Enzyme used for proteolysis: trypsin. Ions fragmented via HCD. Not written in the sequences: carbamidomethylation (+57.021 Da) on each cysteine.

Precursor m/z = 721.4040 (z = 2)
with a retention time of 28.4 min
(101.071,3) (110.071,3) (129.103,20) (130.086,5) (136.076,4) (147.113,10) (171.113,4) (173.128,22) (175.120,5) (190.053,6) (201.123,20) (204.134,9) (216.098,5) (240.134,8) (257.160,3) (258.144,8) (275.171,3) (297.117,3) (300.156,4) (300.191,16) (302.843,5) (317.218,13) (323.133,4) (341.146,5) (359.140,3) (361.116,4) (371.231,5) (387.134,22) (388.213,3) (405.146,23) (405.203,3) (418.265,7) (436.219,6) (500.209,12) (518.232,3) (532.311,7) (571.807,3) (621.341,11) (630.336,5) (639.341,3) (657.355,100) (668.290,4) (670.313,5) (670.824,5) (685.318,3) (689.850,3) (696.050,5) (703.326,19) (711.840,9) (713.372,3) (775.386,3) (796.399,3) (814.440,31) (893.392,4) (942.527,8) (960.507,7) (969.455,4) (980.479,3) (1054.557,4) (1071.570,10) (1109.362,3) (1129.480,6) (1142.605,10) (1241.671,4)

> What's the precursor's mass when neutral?
From (m/z − 1.00728) × 2 we get 1440.793 Da.

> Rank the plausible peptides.
SIVAEKPSNQLQK (confident)

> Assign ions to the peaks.
101.07: Imm-Q; 129.10: y1-18; 130.09: y1-17; 147.11: y1; 173.13: a2; 201.12: b2; 257.16: y2-18; 258.14: y2-17; 275.17: y2; 300.16: int. VAE; 300.19: b3; 371.23: b4; 571.81: y10^2; 621.34: y11^2; 639.34: b12-18^2; 814.44: y7; 942.53: y8; 1054.56: b10; 1071.57: y9; 1142.61: y10; 1241.67: y11

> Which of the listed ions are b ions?
b2, b3, b4 and b10.

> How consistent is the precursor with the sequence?
Computed m/z 721.4041, giving -0.1 ppm error.

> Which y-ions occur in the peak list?
y1, y2, y7, y8, y9, y10 and y11.

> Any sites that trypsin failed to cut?
There are none.